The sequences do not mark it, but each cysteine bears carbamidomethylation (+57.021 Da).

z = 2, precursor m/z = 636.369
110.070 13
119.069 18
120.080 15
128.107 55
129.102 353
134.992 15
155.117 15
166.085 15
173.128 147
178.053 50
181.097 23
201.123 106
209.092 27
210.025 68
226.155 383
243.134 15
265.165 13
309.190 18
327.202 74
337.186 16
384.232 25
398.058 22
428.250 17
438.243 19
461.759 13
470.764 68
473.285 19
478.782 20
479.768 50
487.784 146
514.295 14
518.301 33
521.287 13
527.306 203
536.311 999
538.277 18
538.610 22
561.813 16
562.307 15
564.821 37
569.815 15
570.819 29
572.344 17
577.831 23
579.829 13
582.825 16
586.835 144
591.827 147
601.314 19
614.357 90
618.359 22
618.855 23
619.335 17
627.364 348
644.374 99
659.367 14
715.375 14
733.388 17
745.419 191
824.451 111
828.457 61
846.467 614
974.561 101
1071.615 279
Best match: VTPKTTGARVEL, probability 99%
Modifications: none; Intensity explained: 72%; Bonds covered: 7 of 11; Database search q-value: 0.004; Order not shown by the fragments: G7-E11
Marked peaks:
- 644.37: y(6)+
- 745.42: y(7)+
- 846.47: y(8)+
- 974.56: y(9)+
- 487.78: y(9)++
- 1071.62: y(10)+
- 536.31: y(10)++
- 586.84: y(11)++
- 201.12: b(2)+
- 570.82: b(11)++
- 243.13: y(2)-H2O+
- 828.46: y(8)-H2O+
- 478.78: y(9)-H2O++
- 527.31: y(10)-H2O++
- 577.83: y(11)-H2O++
- 561.81: b(11)-H2O++
- 562.31: b(11)-NH3++
- 173.13: a(2)+
- 627.36: parent-H2O++
- 226.16: PK internal
- 309.19: TPK-H2O internal
- 327.20: TPK internal
- 384.23: GARV internal
- 428.25: TPKT internal

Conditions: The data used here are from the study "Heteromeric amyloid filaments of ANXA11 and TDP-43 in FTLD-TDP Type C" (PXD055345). Taxonomy: Homo sapiens. The sample: material: prefrontal cortex, sarkosyl-insoluble filament extract; clinical group: FTLD-TDP type C; extract: sarkosyl-insoluble, chymotrypsin digest; fraction: 2. The protease used was chymotrypsin. The fragmentation method was HCD, and the measurements were made on Q Exactive Plus.